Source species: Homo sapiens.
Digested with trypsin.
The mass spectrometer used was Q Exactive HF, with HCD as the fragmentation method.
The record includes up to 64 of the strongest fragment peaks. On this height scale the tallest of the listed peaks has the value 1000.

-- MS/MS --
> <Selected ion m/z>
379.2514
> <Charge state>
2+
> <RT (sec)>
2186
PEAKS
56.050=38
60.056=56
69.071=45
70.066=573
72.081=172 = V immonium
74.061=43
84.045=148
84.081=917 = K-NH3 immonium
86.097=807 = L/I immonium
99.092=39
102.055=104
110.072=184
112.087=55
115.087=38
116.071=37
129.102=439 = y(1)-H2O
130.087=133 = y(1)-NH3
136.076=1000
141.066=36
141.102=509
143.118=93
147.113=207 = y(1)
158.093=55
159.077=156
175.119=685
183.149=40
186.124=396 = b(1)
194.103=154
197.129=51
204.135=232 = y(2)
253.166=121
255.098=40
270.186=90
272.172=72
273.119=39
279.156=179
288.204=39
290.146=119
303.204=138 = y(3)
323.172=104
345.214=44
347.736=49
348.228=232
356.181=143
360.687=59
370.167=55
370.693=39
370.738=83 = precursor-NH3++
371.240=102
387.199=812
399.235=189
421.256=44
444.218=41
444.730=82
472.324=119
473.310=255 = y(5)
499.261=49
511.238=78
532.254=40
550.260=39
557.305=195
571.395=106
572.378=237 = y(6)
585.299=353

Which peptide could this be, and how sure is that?
(+57.02)-KVGIVGK, probability 90%